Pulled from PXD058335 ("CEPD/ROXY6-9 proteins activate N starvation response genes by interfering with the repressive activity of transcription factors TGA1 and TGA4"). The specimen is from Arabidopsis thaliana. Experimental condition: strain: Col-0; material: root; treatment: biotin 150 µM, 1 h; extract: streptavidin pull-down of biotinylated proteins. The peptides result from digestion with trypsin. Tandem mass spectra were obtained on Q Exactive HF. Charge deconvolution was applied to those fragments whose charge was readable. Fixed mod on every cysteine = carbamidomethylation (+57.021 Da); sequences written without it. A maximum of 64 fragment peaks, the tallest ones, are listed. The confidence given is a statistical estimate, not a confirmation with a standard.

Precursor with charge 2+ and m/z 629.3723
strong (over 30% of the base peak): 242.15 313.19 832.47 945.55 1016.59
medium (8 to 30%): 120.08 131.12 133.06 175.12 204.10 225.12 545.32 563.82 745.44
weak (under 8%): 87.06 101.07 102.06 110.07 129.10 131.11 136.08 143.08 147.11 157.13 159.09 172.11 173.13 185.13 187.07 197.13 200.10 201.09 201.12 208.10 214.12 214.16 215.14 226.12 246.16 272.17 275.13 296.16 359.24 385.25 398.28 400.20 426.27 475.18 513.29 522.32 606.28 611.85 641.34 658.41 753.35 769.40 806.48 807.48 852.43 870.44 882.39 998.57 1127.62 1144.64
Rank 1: LQALSSLWLAR 0.99
Modified residues: none | Mass error: +4.7 ppm | Matched intensity: 71% | Backbone bonds with an ion: 9 of 10 | Order not shown by the fragments: L1-Q2
Fragment ions: {"immonium Q": 101.07, "internal AL-28": 157.13, "immonium W": 159.09, "internal QA-28": 172.11, "internal LS-28": 173.13, "y1": 175.12, "internal AL": 185.13, "internal QA": 200.10, "internal LS": 201.12, "a2": 214.16, "b2-17": 225.12, "b2": 242.15, "y2": 246.16, "b3-17": 296.16, "b3": 313.19, "y3": 359.24, "a4": 398.28, "b4": 426.27, "y4": 545.32, "y10-18^2": 563.82, "y5": 658.41, "y6": 745.44, "y7": 832.47, "y8": 945.55, "y9-18": 998.57, "y9": 1016.59, "y10-17": 1127.62}